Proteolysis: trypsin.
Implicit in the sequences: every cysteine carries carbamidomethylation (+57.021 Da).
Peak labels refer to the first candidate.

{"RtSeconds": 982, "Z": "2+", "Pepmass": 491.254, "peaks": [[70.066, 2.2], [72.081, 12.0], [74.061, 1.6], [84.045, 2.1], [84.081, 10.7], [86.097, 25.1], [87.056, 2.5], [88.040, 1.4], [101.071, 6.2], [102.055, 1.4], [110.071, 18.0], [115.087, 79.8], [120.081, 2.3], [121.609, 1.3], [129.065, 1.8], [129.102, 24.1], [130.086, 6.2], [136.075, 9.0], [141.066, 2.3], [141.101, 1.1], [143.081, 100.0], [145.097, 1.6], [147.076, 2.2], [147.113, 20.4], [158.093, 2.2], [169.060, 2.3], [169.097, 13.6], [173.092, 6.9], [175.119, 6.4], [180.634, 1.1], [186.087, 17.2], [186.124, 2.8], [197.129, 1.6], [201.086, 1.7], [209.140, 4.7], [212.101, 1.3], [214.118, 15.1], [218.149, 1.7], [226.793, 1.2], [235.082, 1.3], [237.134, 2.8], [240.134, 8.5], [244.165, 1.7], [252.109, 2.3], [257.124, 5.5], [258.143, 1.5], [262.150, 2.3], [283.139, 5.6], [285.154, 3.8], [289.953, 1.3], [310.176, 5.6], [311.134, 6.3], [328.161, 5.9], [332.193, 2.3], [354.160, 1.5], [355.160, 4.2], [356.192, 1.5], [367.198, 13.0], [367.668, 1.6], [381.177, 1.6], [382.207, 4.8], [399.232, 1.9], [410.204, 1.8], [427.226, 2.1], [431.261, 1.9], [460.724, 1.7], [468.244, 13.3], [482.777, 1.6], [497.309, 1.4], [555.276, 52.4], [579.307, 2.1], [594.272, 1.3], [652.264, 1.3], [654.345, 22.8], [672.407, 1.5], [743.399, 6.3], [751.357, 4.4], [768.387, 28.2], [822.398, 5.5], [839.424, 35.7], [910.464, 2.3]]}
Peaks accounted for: imm(V) (72.08) | imm(T) (74.06) | imm(K-NH3) (84.08) | imm(N) (87.06) | a2 (115.09) | y1-H2O (129.10) | y1-NH3 (130.09) | imm(Y) (136.08) | b2 (143.08) | y1 (147.11) | int AN-CO (158.09) | int AN (186.09) | a3 (186.12) | b3 (214.12) | int AAN (257.12) | int ANV (285.15) | y2 (310.18) | b4-NH3 (311.13) | b4 (328.16) | int AANV (356.19) | y3 (367.20) | a5 (399.23) | b5-NH3 (410.20) | b5 (427.23) | y4 (468.24) | y5 (555.28) | y6 (654.35) | y7-NH3 (751.36) | y7 (768.39) | y8-NH3 (822.40) | y8 (839.42) | y9 (910.46)
Matches:
  AAANVSTGYK - firm, 99%
Mods: none
Molecular formula: C42H68N12O15
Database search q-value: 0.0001